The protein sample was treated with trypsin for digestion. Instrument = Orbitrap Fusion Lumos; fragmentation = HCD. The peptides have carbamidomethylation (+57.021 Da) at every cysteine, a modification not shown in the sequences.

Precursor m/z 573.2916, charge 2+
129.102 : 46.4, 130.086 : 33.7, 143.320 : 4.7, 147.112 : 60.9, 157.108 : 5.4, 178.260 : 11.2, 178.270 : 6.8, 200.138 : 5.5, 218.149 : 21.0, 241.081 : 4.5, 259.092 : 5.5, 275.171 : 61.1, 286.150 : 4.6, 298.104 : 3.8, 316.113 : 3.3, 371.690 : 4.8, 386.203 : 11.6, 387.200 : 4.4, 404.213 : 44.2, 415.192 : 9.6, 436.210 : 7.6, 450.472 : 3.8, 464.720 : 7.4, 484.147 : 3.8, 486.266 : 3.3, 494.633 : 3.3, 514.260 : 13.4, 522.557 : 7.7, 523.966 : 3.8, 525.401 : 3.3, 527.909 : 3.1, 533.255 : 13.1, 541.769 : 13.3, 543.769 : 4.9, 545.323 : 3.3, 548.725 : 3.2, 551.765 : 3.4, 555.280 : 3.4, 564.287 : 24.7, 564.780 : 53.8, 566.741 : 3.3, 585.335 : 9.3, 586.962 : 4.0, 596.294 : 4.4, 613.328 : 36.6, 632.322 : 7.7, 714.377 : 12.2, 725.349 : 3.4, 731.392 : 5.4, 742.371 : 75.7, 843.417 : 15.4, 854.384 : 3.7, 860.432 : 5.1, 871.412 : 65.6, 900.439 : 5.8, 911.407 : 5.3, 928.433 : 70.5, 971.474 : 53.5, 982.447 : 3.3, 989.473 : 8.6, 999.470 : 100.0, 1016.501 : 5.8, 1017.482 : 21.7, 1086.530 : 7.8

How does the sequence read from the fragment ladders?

From precursor m/z 573.2916 and charge 2+, the neutral mass comes to 1144.569 Da.

y ladder as read from the C-terminus, with water plus a proton (19.018) as the base:
y1 147.112: +128.094 = K
y2 218.149: +71.037 = A
y3 275.171: +57.022 = G
y4 404.213: +129.042 = E
y5 533.255: +129.042 = E
y6 632.322: +99.067 = V
y7 731.392: +99.070 = V
y8 860.432: +129.040 = E
y9 989.473: +129.041 = E
From the last y ion up to MH+: 156.10 = R

b ladder as read from the N-terminus, with a proton (1.007) as the base:
b2 286.150: +285.143 = a gap (could be E + R, or V + W, in either order)
b3 415.192: +129.042 = E
b4 514.260: +99.068 = V
b5 613.328: +99.068 = V
b6 742.371: +129.043 = E
b7 871.412: +129.041 = E
b8 928.433: +57.021 = G
b9 999.470: +71.037 = A
How far from the last b ion to MH+ minus water? 128.10 = K

Peptide match REEVVEEGAK; calc. mass 1144.572 Da.

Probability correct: 99%
Identified fragments:
mz,ion
147.11,y1
218.15,y2
275.17,y3
404.21,y4
533.26,y5
632.32,y6
731.39,y7
860.43,y8
989.47,y9
286.15,b2
415.19,b3
514.26,b4
613.33,b5
742.37,b6
371.69,b6^2+
871.41,b7
436.21,b7^2+
928.43,b8
464.72,b8^2+
999.47,b9
129.10,y1-H2O
130.09,y1-NH3
200.14,y2-H2O
386.20,y4-H2O
725.35,b6-NH3
854.38,b7-NH3
911.41,b8-NH3
982.45,b9-NH3
387.20,a3
486.27,a4
585.34,a5
714.38,a6
843.42,a7
900.44,a8
971.47,a9
564.29,prec-H2O^2+
564.78,prec-NH3^2+
241.08,EE-H2O internal
259.09,EE internal
298.10,EEG-H2O internal
316.11,EEG internal